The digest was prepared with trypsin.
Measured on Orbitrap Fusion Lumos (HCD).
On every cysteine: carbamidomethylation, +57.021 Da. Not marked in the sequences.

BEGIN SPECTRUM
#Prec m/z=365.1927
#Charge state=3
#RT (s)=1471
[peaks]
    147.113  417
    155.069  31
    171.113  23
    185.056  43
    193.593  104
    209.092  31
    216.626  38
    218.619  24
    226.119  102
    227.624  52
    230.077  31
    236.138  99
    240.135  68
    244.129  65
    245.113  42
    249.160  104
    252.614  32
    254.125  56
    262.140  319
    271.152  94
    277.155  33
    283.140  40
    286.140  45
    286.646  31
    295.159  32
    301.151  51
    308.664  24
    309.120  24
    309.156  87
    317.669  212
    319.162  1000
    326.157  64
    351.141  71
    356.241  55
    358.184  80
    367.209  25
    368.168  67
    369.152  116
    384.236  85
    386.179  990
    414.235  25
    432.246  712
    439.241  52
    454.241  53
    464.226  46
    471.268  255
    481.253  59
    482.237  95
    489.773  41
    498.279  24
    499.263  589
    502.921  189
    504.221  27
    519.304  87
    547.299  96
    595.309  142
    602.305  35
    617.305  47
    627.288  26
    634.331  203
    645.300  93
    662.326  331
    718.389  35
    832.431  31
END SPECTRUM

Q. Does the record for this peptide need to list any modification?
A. No, none to report.

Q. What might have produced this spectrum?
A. {"DNRLYLGDK": "99%"}

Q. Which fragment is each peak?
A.
m/z 147.113: y1
m/z 171.113: int LG
m/z 193.593: b3 2+
m/z 216.626: y4 2+
m/z 230.077: b2
m/z 244.129: y2-H2O
m/z 245.113: y2-NH3
m/z 249.160: int LY-CO
m/z 262.140: y2
m/z 271.152: int NR
m/z 277.155: int LY
m/z 286.140: int LGD
m/z 301.151: y3-H2O
m/z 319.162: y3
m/z 358.184: a3
m/z 368.168: b3-H2O
m/z 369.152: b3-NH3
m/z 384.236: int NRL
m/z 386.179: b3
m/z 414.235: y4-H2O
m/z 432.246: y4
m/z 471.268: a4
m/z 481.253: b4-H2O
m/z 482.237: b4-NH3
m/z 489.773: y8 2+
m/z 499.263: b4
m/z 547.299: int NRLY
m/z 595.309: y5
m/z 634.331: a5
m/z 645.300: b5-NH3
m/z 662.326: b5
m/z 832.431: b7

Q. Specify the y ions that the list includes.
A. y1, y2, y3, y4, y5 and y8.